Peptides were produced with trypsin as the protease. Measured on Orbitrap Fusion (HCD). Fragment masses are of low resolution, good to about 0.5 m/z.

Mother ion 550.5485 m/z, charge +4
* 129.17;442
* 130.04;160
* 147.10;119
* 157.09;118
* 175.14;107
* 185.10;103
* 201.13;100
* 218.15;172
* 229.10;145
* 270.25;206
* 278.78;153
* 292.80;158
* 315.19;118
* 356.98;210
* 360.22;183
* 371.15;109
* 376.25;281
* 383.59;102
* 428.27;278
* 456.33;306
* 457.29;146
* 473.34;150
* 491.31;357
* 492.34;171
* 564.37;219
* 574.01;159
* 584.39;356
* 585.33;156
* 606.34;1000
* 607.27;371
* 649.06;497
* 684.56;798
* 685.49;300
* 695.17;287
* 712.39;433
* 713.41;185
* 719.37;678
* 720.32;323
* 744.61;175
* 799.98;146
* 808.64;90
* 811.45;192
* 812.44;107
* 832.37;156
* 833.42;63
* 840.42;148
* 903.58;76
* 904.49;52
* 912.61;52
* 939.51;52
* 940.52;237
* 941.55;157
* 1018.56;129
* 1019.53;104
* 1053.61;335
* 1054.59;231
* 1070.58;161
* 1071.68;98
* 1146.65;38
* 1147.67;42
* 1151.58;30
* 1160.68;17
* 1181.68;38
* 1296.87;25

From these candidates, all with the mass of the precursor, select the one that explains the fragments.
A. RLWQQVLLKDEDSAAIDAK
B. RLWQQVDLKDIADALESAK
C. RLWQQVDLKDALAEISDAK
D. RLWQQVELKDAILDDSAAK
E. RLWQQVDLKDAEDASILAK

It is D, RLWQQVELKDAILDDSAAK. Per candidate, the matched b and y ions number 15 for A, 16 for B, 16 for C, 31 for D and 16 for E.

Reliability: very strong
Peak labels: y1 = 147.10; y2 = 218.15; y4 = 376.25; y5 = 491.31; y6 = 606.34; y7 = 719.37; y7 2+ = 360.22; y8 = 832.37; y10 = 1018.56; y11 = 1146.65; y11 2+ = 574.01; y13 2+ = 695.17; y14 2+ = 744.61; y15 2+ = 808.64; b2 = 270.25; b3 = 456.33; b4 = 584.39; b4 2+ = 292.80; b5 = 712.39; b5 2+ = 356.98; b6 = 811.45; b7 = 940.52; b8 = 1053.61; b9 = 1181.68; b10 = 1296.87; b10 2+ = 649.06; b11 2+ = 684.56; y2-NH3 = 201.13; y5-H2O = 473.34; a3 = 428.27; a1 or y1-H2O = 129.17; b4 isotope = 585.33; y6 isotope = 607.27; b5 isotope = 713.41; y7 isotope = 720.32; b6 isotope = 812.44; y8 isotope = 833.42; b7 isotope = 941.55; y10 isotope = 1019.53; b8 isotope = 1054.59